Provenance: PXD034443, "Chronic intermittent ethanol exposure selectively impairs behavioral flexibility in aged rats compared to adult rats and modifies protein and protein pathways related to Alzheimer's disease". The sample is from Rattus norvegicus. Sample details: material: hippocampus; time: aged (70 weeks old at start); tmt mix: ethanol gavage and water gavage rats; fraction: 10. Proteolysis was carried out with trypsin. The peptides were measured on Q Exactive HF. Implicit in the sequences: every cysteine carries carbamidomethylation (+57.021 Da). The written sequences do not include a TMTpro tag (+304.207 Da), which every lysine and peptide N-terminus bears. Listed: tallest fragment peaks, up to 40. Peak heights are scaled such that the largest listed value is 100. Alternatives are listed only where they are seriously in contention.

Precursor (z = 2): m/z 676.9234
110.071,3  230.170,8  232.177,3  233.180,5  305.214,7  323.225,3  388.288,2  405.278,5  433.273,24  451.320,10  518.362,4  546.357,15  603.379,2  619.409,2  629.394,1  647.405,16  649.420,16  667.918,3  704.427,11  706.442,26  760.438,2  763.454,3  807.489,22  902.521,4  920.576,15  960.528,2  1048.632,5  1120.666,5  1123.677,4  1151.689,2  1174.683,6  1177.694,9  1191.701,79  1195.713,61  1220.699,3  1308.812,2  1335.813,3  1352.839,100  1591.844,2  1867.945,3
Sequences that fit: {"QLTGPTK": "99%"}
Elemental formula: C48[13C]14H107N11[15N]4O17; Precursor mass error: +0.1 ppm; Share of listed intensity explained: 57%; Bond coverage: 5 of 6; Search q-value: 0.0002; Species: Rattus norvegicus; Neutral mass: 1351.832 Da; Order taken from the database: P5-T6
Annotated peaks:
110.071,3[n/a]  230.170,8[n/a]  232.177,3[n/a]  233.180,5[n/a]  305.214,7[cleaved tag]  323.225,3[n/a]  388.288,2[n/a]  405.278,5[a1]  433.273,24[b1]  451.320,10[y1]  518.362,4[a2]  546.357,15[b2]  603.379,2[n/a]  619.409,2[a3]  629.394,1[b3-H2O]  647.405,16[b3]  649.420,16[y3]  667.918,3[precursor-H2O++]  704.427,11[b4]  706.442,26[y4]  760.438,2[n/a]  763.454,3[n/a]  807.489,22[y5]  902.521,4[b6]  920.576,15[y6]  960.528,2[n/a]  1048.632,5[n/a]  1120.666,5[n/a]  1123.677,4[n/a]  1151.689,2[n/a]  1174.683,6[n/a]  1177.694,9[n/a]  1191.701,79[n/a]  1195.713,61[n/a]  1220.699,3[n/a]  1308.812,2[n/a]  1335.813,3[n/a]  1352.839,100[precursor]  1591.844,2[n/a]  1867.945,3[n/a]